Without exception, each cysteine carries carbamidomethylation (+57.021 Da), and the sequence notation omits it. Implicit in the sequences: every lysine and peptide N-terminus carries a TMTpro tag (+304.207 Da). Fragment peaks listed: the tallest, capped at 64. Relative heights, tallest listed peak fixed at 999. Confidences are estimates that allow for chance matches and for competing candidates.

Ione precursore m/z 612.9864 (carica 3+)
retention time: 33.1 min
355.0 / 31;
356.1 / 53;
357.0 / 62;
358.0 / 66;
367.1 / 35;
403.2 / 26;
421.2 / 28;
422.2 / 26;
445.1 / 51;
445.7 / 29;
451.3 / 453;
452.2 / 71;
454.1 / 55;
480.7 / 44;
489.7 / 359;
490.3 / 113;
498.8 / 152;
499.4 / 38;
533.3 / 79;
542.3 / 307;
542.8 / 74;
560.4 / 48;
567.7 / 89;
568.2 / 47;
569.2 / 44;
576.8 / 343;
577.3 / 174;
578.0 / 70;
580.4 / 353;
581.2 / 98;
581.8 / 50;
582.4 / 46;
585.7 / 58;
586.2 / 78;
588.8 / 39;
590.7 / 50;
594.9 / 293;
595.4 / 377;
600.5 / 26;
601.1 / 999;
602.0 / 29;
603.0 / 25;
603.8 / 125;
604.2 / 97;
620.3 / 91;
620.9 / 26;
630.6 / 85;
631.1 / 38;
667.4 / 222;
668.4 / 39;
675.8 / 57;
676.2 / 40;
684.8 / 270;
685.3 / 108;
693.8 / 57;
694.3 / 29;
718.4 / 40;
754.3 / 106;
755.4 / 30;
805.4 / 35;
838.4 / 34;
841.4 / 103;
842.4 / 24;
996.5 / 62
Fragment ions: 451.3 [y1+]; 452.2 [y1+ 13C]; 489.7 [b9-H2O++]; 490.3 [b3+]; 498.8 [b9++]; 542.3 [b10++]; 576.8 [b11-H2O++]; 577.3 [b4+]; 580.4 [y2+]; 581.2 [y2+ 13C]; 620.3 [b12-H2O++]; 630.6 [y10++]; 667.4 [y3+]; 668.4 [y3+ 13C]; 684.8 [b13-H2O++]; 754.3 [y4+]; 755.4 [y4+ 13C]; 838.4 [b7+]; 841.4 [y5+]; 842.4 [y5+ 13C]; 996.5 [b9+]
Potential peptides:
* GGASSSSSASSSEK (very strong, 99%)
Error: +0.9 ppm; Backbone bonds with an ion: 8 of 13; Source protein: Lipoprotein (KY5_5203c, A0A291QET4); Protein positions: 223-236; Species: Streptomyces formicae; Measured neutral mass: 1835.937 Da; Residues whose order the peaks leave open: G1-A3, S8-A9

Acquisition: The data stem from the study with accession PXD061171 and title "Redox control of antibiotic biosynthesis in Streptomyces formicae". The material is from Streptomyces formicae. Conditions of this sample: material: whole-cell biomass; medium: SFM agar; time: 5 days growth. The protease used was trypsin. Fragmentation: CID; instrument: Orbitrap Eclipse. Expect fragment mass errors of up to 0.5 m/z.